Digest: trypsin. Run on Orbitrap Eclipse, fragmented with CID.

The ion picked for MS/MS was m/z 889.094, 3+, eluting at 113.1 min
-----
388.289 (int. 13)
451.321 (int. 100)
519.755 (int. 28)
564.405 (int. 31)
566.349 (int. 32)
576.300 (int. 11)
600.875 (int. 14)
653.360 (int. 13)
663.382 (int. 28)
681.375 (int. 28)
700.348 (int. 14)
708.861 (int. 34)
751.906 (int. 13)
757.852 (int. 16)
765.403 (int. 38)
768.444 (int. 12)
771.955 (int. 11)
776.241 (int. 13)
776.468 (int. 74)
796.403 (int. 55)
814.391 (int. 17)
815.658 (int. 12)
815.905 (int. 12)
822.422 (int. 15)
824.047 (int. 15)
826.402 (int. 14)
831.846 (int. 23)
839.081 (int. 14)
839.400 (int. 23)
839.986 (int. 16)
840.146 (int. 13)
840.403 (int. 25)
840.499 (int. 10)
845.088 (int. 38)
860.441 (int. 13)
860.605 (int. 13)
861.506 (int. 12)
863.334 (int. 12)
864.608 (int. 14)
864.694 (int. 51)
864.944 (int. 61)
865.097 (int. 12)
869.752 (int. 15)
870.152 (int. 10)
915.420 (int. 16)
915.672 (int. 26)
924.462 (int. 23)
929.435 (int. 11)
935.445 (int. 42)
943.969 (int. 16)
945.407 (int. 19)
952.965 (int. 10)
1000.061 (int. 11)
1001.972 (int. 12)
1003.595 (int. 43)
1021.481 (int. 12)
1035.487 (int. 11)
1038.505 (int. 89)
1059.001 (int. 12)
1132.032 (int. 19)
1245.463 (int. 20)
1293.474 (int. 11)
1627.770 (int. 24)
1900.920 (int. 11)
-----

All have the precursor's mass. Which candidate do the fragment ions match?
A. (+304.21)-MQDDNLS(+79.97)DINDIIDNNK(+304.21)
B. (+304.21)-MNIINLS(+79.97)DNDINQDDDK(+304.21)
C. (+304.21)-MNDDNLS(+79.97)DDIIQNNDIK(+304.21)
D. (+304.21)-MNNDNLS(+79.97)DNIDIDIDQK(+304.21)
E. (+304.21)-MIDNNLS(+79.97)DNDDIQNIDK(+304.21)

The answer is (+304.21)-MNIINLS(+79.97)DNDINQDDDK(+304.21), option B.

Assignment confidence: 0.99
Fragment matches:
451.321,y(1)
566.349,y(2)
681.375,y(3)
796.403,y(4)
924.462,y(5)
1038.505,y(6)
519.755,y(6)++
576.300,y(7)++
831.846,y(11)++
945.407,y(13)++
663.382,b(3)
776.468,b(4)
1003.595,b(6)
1627.770,b(11)
1021.481,y(6)-NH3
839.400,y(12)-H3PO4++
952.965,y(14)-H3PO4++